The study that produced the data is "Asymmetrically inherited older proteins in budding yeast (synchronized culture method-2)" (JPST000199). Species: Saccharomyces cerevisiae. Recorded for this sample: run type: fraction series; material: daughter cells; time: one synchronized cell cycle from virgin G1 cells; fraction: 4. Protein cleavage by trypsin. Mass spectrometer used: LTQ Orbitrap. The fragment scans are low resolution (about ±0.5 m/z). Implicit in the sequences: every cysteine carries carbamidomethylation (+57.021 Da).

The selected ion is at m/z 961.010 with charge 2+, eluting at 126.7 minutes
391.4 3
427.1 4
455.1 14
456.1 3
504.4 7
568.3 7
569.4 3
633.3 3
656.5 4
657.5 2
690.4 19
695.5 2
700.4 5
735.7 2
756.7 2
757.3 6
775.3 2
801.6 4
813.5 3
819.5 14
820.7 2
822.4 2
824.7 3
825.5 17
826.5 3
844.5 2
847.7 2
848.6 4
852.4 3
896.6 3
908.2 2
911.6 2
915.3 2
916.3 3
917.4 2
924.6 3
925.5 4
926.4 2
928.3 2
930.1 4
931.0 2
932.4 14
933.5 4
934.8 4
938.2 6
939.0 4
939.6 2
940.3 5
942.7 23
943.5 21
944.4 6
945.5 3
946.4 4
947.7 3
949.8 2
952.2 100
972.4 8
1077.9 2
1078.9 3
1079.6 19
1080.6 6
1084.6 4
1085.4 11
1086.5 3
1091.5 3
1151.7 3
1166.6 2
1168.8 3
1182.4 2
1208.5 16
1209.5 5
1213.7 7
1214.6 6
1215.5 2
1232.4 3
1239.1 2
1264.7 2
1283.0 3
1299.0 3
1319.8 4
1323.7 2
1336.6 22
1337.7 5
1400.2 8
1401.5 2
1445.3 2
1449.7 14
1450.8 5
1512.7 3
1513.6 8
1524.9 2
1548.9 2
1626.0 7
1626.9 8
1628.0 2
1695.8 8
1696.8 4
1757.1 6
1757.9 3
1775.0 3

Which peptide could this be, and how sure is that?
QPFVLQEFIEGELLMK
Certainty: 0.99

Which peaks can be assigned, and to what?
391.4 -> y3, 455.1 -> b4-NH3, 456.1 -> b4-NH3 iso1, 504.4 -> y4, 568.3 -> b5-NH3, 569.4 -> b5-NH3 iso1, 633.3 -> y5, 690.4 -> y6, 819.5 -> y7, 820.7 -> y7 iso1, 825.5 -> b7-NH3, 826.5 -> b7-NH3 iso1, 932.4 -> y8, 933.5 -> y8 iso1, 952.2 -> precursor-H2O 2+, 972.4 -> b8-NH3, 1079.6 -> y9, 1080.6 -> y9 iso1, 1084.6 -> b9-H2O, 1085.4 -> b9-NH3, 1086.5 -> b9-NH3 iso1, 1208.5 -> y10, 1209.5 -> y10 iso1, 1213.7 -> b10-H2O, 1336.6 -> y11, 1337.7 -> y11 iso1, 1449.7 -> y12, 1450.8 -> y12 iso1, 1512.7 -> b13-H2O, 1513.6 -> b13-NH3, 1626.9 -> b14-NH3, 1628.0 -> b14-NH3 iso1, 1695.8 -> y14, 1696.8 -> y14 iso1

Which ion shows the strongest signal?
The peak at m/z 952.2 is precursor-H2O 2+: the whole peptide after loss of water.

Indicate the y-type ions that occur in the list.
y3, y4, y5, y6, y7, y8, y9, y10, y11, y12 and y14.

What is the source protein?
Altered inheritance of mitochondria protein 9, mitochondrial (AIM9, P40053), residues 218 to 233.

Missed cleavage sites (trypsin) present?
Missed sites: 0.